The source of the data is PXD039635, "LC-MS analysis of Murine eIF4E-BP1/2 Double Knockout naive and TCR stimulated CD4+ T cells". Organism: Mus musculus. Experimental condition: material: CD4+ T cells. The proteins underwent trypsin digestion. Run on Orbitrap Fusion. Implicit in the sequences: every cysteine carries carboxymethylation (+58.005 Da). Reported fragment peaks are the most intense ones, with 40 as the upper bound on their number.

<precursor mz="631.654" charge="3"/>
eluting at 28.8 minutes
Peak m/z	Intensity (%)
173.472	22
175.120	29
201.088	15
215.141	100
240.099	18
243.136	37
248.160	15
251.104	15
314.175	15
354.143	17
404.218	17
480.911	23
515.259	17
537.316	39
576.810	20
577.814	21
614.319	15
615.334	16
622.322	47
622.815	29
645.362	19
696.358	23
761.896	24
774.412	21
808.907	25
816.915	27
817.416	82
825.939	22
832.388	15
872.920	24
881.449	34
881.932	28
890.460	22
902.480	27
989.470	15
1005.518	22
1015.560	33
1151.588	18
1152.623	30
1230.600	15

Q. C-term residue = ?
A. That is lysine (K).

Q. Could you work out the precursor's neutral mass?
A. Mass (neutral) 1891.940 Da, computed as (m/z − 1.00728) × 3.

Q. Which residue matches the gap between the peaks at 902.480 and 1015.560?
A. Delta = 113.080; match: leucine or isoleucine (L/I) (residue mass 113.084).

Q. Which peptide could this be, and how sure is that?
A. LEQNQQHLQELQQEK (confidence 99%)

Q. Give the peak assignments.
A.
215.141: a2
243.136: b2
314.175: y5-H2O^2+
404.218: y3
515.259: y4-NH3
576.810: y9^2+
645.362: y5
696.358: y11-NH3^2+
761.896: y12^2+
774.412: y6
816.915: y13-H2O^2+
817.416: y13-NH3^2+
825.939: y13^2+
881.449: y14-H2O^2+
881.932: y14-NH3^2+
890.460: y14^2+
902.480: y7
1015.560: y8
1152.623: y9
1230.600: b10-H2O

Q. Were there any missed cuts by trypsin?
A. No site was missed.

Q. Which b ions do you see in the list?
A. b2.

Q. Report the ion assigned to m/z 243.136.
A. m/z 243.136 represents b2, namely the first 2 residues (LE), charge 1+.

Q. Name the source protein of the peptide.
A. Lys-63-specific deubiquitinase BRCC36 (Brcc3, P46737), residues 266 to 280.